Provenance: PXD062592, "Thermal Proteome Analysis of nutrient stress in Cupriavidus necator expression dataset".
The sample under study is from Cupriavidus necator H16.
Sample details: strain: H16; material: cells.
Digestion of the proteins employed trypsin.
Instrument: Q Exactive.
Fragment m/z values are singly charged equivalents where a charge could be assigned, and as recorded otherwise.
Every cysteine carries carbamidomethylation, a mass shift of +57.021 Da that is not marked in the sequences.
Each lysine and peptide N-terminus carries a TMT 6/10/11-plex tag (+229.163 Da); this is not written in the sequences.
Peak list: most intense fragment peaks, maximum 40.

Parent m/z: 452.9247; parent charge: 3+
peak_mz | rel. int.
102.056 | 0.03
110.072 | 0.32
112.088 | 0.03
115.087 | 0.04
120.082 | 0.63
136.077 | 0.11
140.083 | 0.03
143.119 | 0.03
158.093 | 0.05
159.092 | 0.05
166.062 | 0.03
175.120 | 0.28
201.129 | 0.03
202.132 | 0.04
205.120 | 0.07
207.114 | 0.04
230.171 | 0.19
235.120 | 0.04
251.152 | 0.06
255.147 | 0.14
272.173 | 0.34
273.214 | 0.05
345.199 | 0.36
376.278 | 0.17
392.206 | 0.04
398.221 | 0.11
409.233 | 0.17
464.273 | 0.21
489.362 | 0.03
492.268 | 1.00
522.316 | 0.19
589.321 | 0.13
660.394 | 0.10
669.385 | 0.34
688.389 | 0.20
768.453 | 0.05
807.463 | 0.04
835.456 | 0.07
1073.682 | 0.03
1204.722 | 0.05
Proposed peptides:
- DFPVFLHPR (prob. 0.99)
PTMs: only the fixed ones; Calculated mass: 1355.7553 Da; Error: -2.2 ppm; Explained intensity: 87%; Protein match: Multifunctional CCA protein (cca, Q0KF16); Position in protein: 45-53; Order not shown by the fragments: none
Annotation: [(110.072, "Imm-H"), (112.088, "Imm-R-NH3"), (120.082, "Imm-F"), (158.093, "y1-NH3"), (175.120, "y1"), (205.120, "y3²⁺"), (230.171, "cleaved tag"), (235.120, "internal HP"), (251.152, "internal LH"), (255.147, "y2-NH3"), (272.173, "y2"), (345.199, "b1"), (392.206, "y3-NH3"), (398.221, "internal FLH"), (409.233, "y3"), (464.273, "a2"), (492.268, "b2"), (522.316, "y4"), (589.321, "b3"), (660.394, "a4"), (669.385, "y5"), (688.389, "b4"), (768.453, "y6"), (807.463, "a5"), (835.456, "b5")]